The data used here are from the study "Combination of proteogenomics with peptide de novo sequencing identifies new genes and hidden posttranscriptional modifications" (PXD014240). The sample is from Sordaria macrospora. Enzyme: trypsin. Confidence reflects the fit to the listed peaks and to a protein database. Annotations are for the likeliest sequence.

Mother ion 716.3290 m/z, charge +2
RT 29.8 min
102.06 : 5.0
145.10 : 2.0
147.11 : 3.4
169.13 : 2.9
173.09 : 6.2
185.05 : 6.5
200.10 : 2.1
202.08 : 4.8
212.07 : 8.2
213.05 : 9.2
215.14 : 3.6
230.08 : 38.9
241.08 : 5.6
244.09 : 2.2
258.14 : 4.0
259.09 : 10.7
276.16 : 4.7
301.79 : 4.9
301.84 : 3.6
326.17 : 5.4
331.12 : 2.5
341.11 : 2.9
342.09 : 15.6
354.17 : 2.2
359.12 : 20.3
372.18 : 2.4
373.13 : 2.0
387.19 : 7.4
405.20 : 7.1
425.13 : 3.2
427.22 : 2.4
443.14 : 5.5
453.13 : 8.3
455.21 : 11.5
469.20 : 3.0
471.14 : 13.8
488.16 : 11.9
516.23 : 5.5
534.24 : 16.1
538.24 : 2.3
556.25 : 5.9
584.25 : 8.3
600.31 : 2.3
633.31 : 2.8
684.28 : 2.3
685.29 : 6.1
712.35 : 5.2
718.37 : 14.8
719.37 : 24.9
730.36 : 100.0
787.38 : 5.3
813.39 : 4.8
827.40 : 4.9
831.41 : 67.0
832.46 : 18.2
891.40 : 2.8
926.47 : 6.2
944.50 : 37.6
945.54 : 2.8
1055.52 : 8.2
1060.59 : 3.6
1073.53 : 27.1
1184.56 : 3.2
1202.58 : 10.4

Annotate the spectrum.
y1 +K at 147.11; y2 +E at 276.16; y3 +E at 405.20; y4 +E at 534.24; y5 +V at 633.31; y6 +P at 730.36; y7 +T at 831.41; y8 +L at 944.50; y9 +E at 1073.53; y10 +E at 1202.58; b2 +DN at 230.08; b3 +E at 359.12; b4 +E at 488.16; y2-H2O at 258.14; y3-H2O at 387.19; y4-H2O at 516.23; y6-H2O at 712.35; y7-H2O at 813.39; y9-H2O at 1055.52; y10-H2O at 1184.56; b2-H2O at 212.07; b2-NH3 at 213.05; b3-H2O at 341.11; b3-NH3 at 342.09; b4-NH3 at 471.14; b6-H2O at 684.28; a2 at 202.08; a3 at 331.12; int. LT at 215.14; int. EE-H2O at 241.08; int. NE at 244.09; int. EE at 259.09; int. PVE at 326.17; int. EEL-H2O at 354.17; int. EEL at 372.18; int. NEE at 373.13; int. TPVE at 427.22; int. PVEE at 455.21; int. PVEEE at 584.25; E immonium at 102.06

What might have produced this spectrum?
DNEELTPVEEEK
Assignment confidence: very high
Runners-up: n/a